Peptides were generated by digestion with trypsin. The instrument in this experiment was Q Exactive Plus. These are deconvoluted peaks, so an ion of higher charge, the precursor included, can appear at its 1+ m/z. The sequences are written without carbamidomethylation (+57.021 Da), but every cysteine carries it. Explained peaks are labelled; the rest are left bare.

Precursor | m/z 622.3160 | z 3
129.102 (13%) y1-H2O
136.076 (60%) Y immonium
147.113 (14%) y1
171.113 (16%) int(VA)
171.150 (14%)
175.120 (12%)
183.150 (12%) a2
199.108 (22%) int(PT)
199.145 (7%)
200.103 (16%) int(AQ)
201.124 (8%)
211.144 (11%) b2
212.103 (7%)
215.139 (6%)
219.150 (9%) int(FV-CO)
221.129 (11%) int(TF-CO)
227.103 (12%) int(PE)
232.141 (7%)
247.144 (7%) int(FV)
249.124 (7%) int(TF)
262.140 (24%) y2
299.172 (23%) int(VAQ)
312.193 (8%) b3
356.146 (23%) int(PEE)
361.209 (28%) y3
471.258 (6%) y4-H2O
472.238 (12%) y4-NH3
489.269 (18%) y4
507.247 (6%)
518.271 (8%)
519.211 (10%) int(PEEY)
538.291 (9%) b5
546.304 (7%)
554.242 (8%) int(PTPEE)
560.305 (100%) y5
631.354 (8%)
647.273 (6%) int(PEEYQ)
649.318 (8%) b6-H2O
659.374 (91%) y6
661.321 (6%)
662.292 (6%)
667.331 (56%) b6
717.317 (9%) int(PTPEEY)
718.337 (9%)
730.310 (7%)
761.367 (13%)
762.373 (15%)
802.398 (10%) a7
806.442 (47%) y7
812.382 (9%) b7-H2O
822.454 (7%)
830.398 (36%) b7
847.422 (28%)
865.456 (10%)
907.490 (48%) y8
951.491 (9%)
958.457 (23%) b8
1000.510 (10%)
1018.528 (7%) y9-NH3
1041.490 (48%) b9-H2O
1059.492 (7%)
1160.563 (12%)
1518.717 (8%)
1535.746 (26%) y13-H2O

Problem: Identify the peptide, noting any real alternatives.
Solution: LPTPEEYQTFVAQVDK 98%